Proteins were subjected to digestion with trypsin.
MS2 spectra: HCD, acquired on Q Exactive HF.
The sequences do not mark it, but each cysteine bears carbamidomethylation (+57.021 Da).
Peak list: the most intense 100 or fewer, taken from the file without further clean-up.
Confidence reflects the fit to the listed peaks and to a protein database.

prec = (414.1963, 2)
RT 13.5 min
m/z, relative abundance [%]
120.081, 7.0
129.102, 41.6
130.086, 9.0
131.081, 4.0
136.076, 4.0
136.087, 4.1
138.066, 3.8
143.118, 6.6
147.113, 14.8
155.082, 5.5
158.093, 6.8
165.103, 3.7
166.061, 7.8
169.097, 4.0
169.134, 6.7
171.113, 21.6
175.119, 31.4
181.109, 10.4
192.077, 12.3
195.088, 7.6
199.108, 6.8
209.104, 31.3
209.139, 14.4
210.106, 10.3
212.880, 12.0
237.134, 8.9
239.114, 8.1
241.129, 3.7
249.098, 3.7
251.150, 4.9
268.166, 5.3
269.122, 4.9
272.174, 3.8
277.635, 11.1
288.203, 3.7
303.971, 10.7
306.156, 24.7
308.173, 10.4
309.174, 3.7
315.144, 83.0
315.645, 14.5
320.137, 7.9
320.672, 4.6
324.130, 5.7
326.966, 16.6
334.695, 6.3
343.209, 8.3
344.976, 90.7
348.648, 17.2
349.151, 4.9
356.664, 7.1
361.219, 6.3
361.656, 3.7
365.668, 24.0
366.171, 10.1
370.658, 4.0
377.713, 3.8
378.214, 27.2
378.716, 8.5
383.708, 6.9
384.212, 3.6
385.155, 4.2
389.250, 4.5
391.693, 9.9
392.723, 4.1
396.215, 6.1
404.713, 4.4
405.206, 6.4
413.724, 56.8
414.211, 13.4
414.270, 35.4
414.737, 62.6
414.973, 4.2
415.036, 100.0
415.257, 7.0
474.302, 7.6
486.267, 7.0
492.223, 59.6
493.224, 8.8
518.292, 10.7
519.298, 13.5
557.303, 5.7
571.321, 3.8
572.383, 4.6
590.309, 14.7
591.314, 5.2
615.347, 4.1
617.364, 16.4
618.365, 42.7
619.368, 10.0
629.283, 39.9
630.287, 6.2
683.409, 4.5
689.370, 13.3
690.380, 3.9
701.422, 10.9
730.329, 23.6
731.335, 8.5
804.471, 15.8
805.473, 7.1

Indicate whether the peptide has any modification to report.
Negative.

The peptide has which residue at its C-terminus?
R, arginine.

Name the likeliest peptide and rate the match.
PTHGEMR (0.95)

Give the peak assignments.
158.09 y1-NH3, 171.11 a2, 175.12 y1, 199.11 b2, 306.16 y2, 308.17 a3, 309.17 a3+i, 315.14 y5(2+), 315.65 y5(2+)+i, 324.13 int HGE, 356.66 y6-H2O(2+), 365.67 y6(2+), 366.17 y6(2+)+i, 492.22 y4, 493.22 y4+i, 629.28 y5, 630.29 y5+i, 730.33 y6, 731.34 y6+i

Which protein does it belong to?
ATP-binding cassette sub-family F member 1 (ABCF1, Q8NE71), residues 677 to 683.